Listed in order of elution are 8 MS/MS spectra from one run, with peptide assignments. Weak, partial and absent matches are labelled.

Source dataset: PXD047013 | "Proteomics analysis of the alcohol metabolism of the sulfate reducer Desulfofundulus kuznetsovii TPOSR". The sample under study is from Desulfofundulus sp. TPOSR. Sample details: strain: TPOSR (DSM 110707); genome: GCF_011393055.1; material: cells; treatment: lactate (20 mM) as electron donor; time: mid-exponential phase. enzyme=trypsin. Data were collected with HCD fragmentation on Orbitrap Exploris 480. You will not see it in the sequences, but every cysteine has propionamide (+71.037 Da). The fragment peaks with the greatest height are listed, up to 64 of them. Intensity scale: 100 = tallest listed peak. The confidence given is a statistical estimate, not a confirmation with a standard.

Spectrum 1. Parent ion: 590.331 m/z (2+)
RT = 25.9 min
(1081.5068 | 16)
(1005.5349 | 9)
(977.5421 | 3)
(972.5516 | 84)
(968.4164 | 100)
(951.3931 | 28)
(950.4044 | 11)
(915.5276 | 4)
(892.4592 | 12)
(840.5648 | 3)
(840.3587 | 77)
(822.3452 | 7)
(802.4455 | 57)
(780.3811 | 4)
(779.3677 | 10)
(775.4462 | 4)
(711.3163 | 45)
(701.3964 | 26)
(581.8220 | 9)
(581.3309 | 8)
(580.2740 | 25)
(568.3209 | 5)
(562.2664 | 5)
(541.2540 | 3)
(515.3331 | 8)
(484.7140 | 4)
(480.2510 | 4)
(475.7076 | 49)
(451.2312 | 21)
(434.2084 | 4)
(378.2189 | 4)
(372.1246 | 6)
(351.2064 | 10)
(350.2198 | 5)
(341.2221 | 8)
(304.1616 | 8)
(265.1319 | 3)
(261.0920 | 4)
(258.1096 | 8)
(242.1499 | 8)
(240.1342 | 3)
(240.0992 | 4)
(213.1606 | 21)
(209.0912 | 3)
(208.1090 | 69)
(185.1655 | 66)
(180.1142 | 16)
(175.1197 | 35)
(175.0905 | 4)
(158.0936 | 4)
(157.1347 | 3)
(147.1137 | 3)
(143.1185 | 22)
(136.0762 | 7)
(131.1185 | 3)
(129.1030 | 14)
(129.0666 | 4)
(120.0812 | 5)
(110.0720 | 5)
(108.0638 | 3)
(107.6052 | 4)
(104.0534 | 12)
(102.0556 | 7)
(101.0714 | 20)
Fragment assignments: no assignments
First choice: unidentified

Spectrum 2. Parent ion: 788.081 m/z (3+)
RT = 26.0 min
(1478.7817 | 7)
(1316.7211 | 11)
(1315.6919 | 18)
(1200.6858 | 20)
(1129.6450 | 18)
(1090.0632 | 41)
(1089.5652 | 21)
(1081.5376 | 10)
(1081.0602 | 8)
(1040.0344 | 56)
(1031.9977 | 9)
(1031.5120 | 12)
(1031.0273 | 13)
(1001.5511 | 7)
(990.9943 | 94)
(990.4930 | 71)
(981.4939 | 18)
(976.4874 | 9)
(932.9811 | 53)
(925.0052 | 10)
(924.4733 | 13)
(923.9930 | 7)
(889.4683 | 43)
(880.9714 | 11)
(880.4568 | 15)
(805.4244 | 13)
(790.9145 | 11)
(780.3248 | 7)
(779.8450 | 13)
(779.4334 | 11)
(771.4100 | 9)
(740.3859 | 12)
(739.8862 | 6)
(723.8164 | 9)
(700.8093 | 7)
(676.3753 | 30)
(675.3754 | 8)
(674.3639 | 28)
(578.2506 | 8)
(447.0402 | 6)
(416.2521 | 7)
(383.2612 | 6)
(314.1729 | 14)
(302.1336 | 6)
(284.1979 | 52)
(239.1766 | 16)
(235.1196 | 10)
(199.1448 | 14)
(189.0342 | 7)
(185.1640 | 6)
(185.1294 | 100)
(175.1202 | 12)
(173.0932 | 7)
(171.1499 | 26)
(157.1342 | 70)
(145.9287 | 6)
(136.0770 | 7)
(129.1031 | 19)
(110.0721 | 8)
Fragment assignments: no assignments
First choice: no reliable match

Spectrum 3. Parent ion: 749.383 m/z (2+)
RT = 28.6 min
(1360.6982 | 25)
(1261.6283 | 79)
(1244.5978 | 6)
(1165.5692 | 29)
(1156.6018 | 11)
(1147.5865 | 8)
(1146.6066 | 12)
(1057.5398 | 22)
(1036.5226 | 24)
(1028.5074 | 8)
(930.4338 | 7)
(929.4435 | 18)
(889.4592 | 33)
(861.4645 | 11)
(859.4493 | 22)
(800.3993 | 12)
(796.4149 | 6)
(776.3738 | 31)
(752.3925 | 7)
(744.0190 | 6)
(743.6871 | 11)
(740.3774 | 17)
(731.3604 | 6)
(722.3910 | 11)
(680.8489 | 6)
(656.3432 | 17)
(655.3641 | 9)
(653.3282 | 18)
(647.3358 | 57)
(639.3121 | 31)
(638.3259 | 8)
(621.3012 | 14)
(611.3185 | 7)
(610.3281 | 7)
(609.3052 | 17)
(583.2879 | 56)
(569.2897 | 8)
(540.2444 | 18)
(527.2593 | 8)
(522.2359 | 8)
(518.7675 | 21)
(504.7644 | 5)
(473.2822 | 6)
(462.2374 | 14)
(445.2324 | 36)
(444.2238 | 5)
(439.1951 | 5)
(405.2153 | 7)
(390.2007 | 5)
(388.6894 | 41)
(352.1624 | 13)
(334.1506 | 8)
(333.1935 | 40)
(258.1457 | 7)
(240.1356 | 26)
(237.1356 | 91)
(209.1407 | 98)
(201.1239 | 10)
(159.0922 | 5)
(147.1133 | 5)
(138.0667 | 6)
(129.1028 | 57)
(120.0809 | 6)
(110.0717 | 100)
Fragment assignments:
110.07 → imm(H)
120.08 → imm(F)
159.09 → imm(W)
201.12 → internal TV
209.14 → a2+
237.14 → b2+
240.14 → internal EK-H2O
258.15 → internal EK
333.19 → y2+
334.15 → b3-H2O+
352.16 → b3+
388.69 → b7++
405.22 → internal FEK
439.20 → b4+
444.22 → y3-H2O+
445.23 → b8++
462.24 → y3+
518.77 → b9++
522.24 → b5-H2O+
540.24 → b5+
583.29 → b10++
609.31 → y4+
611.32 → a6+
621.30 → b6-H2O+
638.33 → b11-H2O++
639.31 → b6+
647.34 → b11++
680.85 → y11++
722.39 → y5+
740.38 → prec-H2O++
776.37 → b7+
859.45 → y6+
861.46 → a8+
889.46 → b8+
1036.52 → b9+
1146.61 → y9+
1165.57 → b10+
1244.60 → y10-NH3+
1261.63 → y10+
1360.70 → y11+
First choice: HVDSTVHLFEKW [0.99]
Calculated monoisotopic mass: 1496.7412 Da
Cleavages seen: 11 of 11

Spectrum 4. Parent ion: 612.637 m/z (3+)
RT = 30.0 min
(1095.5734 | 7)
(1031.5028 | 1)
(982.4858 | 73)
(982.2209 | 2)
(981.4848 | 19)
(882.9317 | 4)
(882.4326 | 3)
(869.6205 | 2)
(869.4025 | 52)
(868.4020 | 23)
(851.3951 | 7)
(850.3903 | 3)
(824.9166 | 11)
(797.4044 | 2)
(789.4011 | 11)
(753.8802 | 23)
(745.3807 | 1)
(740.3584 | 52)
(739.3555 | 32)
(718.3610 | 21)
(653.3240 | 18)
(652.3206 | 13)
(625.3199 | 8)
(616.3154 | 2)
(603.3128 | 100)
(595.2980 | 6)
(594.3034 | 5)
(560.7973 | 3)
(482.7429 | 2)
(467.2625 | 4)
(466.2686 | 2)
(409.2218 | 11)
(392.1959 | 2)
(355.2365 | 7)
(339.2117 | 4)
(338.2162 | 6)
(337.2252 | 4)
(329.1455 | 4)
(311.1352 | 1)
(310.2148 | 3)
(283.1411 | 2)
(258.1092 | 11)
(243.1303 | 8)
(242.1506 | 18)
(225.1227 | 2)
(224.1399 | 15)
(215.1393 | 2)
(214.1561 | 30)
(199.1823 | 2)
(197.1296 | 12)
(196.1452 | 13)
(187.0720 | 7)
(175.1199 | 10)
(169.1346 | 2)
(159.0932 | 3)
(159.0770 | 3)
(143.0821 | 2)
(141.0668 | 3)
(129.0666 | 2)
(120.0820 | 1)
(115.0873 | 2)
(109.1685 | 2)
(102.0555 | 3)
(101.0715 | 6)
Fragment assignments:
101.07 → imm(Q)
102.06 → imm(E)
120.08 → imm(F)
159.08 → a2+
159.09 → imm(W)
175.12 → y1+
187.07 → b2+
258.11 → b3+
311.14 → b4-H2O+
329.15 → b4+
560.80 → y9++
616.32 → y10-H2O++
625.32 → y10++
718.36 → y11++
753.88 → y12++
789.40 → y13++
824.92 → y14++
882.43 → y15++
882.93 → y15++ 13C
First choice: ADAAAWEQFTVNEARR with an M+1 precursor [0.99]
Calculated monoisotopic mass: 1833.8758 Da
Cleavages seen: 8 of 15
Protein match: Cytosolic protein (GFC01_06780, A0A6N7IPJ2)

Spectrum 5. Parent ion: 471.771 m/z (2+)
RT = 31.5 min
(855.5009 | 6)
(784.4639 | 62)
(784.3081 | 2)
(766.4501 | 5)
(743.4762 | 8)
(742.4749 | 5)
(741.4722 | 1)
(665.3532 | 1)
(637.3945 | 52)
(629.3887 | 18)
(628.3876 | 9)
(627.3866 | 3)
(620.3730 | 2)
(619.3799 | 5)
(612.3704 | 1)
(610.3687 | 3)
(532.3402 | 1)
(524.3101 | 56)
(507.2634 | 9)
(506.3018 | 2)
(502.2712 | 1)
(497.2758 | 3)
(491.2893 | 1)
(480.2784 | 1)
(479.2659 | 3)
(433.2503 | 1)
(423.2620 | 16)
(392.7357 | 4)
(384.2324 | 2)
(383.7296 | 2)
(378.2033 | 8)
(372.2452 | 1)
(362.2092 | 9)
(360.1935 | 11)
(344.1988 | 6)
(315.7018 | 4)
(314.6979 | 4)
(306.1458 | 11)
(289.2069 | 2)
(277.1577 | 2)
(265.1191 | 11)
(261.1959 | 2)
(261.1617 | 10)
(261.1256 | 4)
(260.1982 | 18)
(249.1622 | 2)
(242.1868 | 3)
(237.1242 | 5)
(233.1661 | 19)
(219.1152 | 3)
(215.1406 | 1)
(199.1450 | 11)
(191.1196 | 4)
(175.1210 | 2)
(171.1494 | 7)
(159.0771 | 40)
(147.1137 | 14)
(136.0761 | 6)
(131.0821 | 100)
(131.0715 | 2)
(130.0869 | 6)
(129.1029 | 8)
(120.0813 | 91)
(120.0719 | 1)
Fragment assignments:
120.08 → imm(F)
129.10 → y1-H2O+
130.09 → y1-NH3+
131.08 → a2+
136.08 → imm(Y)
147.11 → y1+
159.08 → b2+
191.12 → internal AF-CO
215.14 → internal LT
219.12 → internal AF
233.17 → internal FL-CO
237.12 → internal TY-CO
242.19 → y2-H2O+
249.16 → internal YL-CO
260.20 → y2+
261.16 → internal FL
265.12 → internal TY
277.16 → internal YL
306.15 → b3+
344.20 → internal FLT-H2O
360.19 → internal LTY-H2O
362.21 → internal FLT
378.20 → internal LTY
383.73 → y6-H2O++
392.74 → y6++
423.26 → y3+
491.29 → internal LTYL
502.27 → b5-H2O+
506.30 → y4-H2O+
524.31 → y4+
619.38 → y5-H2O+
620.37 → y5-NH3+
637.39 → y5+
766.45 → y6-H2O+
784.46 → y6+
855.50 → y7+
First choice: SAFLTYLK [0.99]
Calculated monoisotopic mass: 941.5222 Da
Cleavages seen: 7 of 7
Protein match: Flavorubredoxin (SAMN02745219_01640, A0A1M6G5M6)

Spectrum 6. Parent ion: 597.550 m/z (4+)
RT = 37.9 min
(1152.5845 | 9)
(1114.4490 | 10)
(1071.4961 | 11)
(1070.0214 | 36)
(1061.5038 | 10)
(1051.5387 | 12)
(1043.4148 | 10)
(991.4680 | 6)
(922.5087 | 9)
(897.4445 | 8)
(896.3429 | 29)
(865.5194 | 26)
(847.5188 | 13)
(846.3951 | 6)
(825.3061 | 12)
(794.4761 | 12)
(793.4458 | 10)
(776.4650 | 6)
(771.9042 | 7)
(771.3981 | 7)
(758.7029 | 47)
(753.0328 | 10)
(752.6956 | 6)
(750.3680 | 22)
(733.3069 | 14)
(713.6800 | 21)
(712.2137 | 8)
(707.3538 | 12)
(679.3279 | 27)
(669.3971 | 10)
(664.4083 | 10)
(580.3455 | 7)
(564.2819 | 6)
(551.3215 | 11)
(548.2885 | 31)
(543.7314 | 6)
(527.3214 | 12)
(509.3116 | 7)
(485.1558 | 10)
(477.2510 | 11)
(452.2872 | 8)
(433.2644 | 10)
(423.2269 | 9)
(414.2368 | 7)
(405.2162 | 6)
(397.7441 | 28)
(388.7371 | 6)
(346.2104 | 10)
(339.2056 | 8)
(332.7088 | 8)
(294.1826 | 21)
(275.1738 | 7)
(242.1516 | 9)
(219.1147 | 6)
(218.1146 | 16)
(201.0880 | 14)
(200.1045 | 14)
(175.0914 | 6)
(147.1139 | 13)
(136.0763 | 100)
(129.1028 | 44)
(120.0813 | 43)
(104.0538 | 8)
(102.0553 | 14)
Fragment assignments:
102.06 → imm(E)
120.08 → imm(F)
129.10 → y1-H2O+
136.08 → imm(Y)
147.11 → y1+
294.18 → y2+
332.71 → y5++
405.22 → y3-H2O+
423.23 → y3+
551.32 → y4+
664.41 → y5+
707.35 → y11++
733.31 → b6+
758.70 → y18+++
771.40 → y12++
771.90 → y12++ 13C
793.45 → y6+
846.40 → b7+
1051.54 → y8+
1071.50 → b9-NH3+
1152.58 → y9+
First choice: IYT(-h2o)DEELKNFTEEELKEFK [0.30]; or IYTD(-h2o)EELKNFTEEELKEFK [0.20]; or IYTDE(-h2o)ELKNFTEEELKEFK [0.15]; or IYTDEE(-h2o)LKNFTEEELKEFK [0.15]
Positional isomers that this scan does not fully resolve.
Protein match: Dissimilatory sulfite reductase alpha subunit (SAMN02745219_00872, A0A1M6D9M2)

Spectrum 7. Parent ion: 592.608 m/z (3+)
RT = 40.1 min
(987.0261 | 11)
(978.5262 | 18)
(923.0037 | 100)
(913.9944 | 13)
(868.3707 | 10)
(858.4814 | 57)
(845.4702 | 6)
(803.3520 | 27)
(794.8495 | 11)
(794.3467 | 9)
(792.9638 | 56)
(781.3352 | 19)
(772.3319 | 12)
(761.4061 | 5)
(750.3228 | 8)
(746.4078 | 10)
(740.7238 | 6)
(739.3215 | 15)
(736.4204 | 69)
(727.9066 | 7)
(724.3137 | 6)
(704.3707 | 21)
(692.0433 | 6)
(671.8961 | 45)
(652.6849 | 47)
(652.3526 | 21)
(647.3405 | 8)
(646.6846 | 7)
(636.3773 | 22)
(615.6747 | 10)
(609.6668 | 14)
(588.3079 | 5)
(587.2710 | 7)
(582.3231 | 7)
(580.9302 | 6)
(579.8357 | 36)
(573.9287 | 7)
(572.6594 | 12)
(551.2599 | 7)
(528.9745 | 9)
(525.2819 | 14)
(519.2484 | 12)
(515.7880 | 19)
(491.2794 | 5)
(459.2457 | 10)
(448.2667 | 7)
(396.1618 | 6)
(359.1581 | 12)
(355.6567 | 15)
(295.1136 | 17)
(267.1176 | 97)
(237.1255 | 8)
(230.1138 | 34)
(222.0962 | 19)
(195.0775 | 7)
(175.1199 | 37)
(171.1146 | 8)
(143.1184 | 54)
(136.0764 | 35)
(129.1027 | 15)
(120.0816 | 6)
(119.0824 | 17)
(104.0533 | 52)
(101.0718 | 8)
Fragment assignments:
104.05 → imm(M)
120.08 → imm(F)
143.12 → a2+
171.11 → b2+
175.12 → y1+
551.26 → y4+
724.31 → y12++
739.32 → y6+
794.35 → y14-H2O++
794.85 → y14-H2O++ 13C
803.35 → y14++
868.37 → y7+
First choice: GIGTTLEVVEGMNFDR + a calcium ion in place of two protons (+37.947 Da) (site open) [0.40]

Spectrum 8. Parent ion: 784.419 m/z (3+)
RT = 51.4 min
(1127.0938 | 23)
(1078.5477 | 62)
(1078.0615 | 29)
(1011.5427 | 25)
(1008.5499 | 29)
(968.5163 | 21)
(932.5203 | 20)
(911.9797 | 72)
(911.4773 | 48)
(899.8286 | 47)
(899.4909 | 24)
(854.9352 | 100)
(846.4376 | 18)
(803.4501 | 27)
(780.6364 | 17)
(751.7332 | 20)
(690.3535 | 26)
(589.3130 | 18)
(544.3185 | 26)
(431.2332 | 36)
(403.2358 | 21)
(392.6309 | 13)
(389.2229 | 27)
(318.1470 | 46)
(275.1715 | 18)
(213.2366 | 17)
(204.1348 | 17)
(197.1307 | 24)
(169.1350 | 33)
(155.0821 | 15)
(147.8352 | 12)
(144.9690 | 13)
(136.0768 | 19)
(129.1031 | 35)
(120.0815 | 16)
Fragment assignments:
129.10 → y1-H2O+
136.08 → imm(Y)
169.14 → a2+
197.13 → b2+
204.13 → y2+
275.17 → y3+
318.15 → internal PGY
431.23 → internal PGYI
544.32 → internal PGYIL
589.31 → y6+
690.35 → y7+
803.45 → y8+
846.44 → y17-NH3++
854.94 → y17++
911.48 → y18++
911.98 → y18++ 13C
1078.06 → y21++
First choice: VPGYILPVDTDGISVLTGWAAGK and a sodium ion in place of a proton (+21.982 Da), position not fixed by the fragments [0.40]